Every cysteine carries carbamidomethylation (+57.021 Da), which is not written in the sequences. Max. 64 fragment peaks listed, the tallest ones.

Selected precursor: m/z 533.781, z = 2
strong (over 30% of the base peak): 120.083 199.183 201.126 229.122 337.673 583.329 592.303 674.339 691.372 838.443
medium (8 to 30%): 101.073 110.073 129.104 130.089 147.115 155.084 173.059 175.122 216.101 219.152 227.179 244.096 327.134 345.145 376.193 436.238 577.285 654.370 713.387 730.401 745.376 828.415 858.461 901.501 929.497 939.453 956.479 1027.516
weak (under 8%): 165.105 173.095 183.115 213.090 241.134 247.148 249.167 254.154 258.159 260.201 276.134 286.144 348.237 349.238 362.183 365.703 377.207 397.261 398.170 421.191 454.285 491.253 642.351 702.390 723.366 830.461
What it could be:
1. DLFVTNTEK [very high]
Monoisotopic mass: 1065.5342 Da
Share of listed intensity explained: 52%
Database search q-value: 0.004
Measured neutral mass: 1065.547 Da
Specificity: one end was not made by the enzyme
Fragment ions: 120.083: Imm-F | 129.104: y1-H2O | 130.089: y1-NH3 | 147.115: y1 | 201.126: a2 | 216.101: internal TN | 219.152: internal FV-CO | 229.122: b2 | 247.148: internal FV | 327.134: internal NTE-H2O | 337.673: y6-NH3++ | 345.145: internal NTE | 376.193: b3 | 377.207: y3 | 491.253: y4 | 592.303: y5 | 674.339: y6-NH3 | 691.372: y6 | 838.443: y7

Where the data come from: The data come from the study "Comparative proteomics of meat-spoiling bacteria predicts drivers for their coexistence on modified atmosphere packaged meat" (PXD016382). Sample conditions: material: bacterial cells; medium: meat simulation medium; time: exponential growth phase. The proteins were cleaved with trypsin. MS2 spectra: HCD, acquired on Q Exactive HF-X.